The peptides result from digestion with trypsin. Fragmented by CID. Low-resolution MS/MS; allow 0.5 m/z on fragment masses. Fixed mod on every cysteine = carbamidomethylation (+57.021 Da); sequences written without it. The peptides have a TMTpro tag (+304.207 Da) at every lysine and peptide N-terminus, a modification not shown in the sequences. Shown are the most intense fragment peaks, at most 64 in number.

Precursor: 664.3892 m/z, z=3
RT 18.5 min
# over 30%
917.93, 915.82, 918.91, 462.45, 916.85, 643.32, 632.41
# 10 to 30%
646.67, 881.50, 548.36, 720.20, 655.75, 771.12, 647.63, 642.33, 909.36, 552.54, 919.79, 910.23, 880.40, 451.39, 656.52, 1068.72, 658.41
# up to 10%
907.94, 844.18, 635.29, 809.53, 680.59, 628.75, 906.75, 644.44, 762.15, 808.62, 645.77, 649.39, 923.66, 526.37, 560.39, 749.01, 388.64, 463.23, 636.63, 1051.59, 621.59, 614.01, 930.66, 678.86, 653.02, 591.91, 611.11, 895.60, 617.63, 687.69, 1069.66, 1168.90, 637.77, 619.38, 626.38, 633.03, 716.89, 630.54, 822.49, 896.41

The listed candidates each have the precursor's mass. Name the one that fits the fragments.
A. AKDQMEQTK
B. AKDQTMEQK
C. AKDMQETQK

Answer: A (AKDQMEQTK). Counting the matched b and y ions gives 14 for A, 10 for B and 10 for C.

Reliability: very high, 99%
Annotation:
  462.45 b3++
  771.12 b8++
  552.54 y2
  451.39 y1
  1068.72 y6
  809.53 y4
  680.59 y3
  906.75 b3-NH3
  923.66 b3
  1069.66 y6 iso1